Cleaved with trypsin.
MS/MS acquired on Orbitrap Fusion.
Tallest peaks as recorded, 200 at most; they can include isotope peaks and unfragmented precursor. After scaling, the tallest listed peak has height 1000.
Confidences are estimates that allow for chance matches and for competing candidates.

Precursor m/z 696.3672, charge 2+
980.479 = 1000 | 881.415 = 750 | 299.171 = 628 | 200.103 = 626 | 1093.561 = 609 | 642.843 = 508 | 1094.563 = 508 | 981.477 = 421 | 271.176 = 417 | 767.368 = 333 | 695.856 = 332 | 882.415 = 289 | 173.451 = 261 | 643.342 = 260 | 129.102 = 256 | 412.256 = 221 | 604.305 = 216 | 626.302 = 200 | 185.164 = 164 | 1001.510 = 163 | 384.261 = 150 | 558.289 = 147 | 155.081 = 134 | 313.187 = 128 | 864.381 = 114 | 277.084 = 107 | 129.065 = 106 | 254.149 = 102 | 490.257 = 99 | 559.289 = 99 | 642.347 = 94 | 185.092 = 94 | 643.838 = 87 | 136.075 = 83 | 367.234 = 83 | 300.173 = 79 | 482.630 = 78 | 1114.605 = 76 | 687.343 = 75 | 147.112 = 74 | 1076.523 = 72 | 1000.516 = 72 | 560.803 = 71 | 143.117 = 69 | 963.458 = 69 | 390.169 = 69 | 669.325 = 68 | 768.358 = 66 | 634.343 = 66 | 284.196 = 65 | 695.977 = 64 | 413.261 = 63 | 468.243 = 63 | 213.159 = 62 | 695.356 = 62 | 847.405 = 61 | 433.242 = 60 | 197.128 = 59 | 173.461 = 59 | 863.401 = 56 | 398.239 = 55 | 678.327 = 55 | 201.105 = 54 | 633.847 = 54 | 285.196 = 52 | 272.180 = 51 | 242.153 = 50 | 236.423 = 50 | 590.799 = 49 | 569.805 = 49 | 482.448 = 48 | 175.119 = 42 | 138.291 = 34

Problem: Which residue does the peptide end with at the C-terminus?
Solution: Lysine, written K.

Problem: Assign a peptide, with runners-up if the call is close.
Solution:
  GAAVIVNYNGSAQK (prob. 99%)

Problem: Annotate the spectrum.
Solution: {"980.479": "y9", "881.415": "y8", "299.171": "b4", "200.103": "b3", "1093.561": "y10", "1094.563": "y10 13C", "981.477": "y9 13C", "271.176": "a4", "767.368": "y7", "882.415": "y8 13C", "129.102": "y1-18", "412.256": "b5", "604.305": "y6", "185.164": "int VI-28", "384.261": "a5", "864.381": "y8-17", "129.065": "b2", "490.257": "y5", "136.075": "imm. Y", "300.173": "b4 13C", "147.112": "y1", "963.458": "y9-17", "284.196": "int AVI", "413.261": "b5 13C", "213.159": "int VI", "433.242": "y4", "863.401": "y8-18", "201.105": "b3 13C", "272.180": "a4 13C"}

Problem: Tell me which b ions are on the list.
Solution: b2, b3, b4 and b5.

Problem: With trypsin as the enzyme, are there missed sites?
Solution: Missed cleavages: none.